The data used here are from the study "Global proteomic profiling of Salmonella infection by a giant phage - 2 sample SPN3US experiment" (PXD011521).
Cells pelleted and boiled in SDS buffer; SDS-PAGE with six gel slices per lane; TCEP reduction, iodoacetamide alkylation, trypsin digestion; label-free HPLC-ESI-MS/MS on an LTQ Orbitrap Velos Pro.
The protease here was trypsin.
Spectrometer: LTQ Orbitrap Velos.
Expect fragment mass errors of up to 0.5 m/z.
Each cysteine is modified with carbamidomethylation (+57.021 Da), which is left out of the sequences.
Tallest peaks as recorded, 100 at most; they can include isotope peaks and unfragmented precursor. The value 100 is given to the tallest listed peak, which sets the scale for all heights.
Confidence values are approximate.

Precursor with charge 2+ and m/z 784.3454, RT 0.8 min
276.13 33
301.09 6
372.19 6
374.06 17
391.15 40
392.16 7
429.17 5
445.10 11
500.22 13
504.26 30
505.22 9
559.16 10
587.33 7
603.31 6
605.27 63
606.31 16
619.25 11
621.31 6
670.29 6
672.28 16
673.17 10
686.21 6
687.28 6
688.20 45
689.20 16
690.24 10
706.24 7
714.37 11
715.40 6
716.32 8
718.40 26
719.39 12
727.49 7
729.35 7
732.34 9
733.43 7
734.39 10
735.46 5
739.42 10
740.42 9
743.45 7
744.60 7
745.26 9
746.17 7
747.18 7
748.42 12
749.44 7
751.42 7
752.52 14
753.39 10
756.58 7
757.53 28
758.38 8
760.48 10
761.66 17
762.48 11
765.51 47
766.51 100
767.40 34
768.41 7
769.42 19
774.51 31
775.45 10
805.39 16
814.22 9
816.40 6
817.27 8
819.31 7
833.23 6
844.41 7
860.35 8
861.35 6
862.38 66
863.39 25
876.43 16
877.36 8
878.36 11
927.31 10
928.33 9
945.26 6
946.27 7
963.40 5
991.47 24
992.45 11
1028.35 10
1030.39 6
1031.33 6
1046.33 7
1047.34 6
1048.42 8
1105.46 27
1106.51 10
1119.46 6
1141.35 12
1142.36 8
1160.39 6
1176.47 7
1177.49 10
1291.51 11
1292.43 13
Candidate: EM[Oxidation]DANEGSLTLDTR
Confidence: high, 99%
Molecular formula: C61H102N18O28S | Precursor error: -4.4 ppm | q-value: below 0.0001 | Neutral mass: 1566.676 Da | Residues the ladder does not order: E1-M2, T13-R14
Fragment matches:
276.13,y(2)+
374.06,b(3)-H2O+
391.15,y(3)+
445.10,b(4)-H2O+
504.26,y(4)+
505.22,y(4)+ isotope
559.16,b(5)-H2O+
587.33,y(5)-H2O+
605.27,y(5)+
606.31,y(5)+ isotope
688.20,b(6)-H2O+
706.24,b(6)+
718.40,y(6)+
719.39,y(6)+ isotope
745.26,b(7)-H2O+
805.39,y(7)+
833.23,b(8)-NH3+
844.41,y(8)-H2O+
862.38,y(8)+
863.39,y(8)+ isotope
945.26,b(9)-H2O+
946.27,b(9)-NH3+
963.40,b(9)+
991.47,y(9)+
992.45,y(9)+ isotope
1046.33,b(10)-H2O+
1105.46,y(10)+
1106.51,y(10)+ isotope
1160.39,b(11)-NH3+
1176.47,y(11)+
1177.49,b(11)+
1291.51,y(12)+
1292.43,b(12)+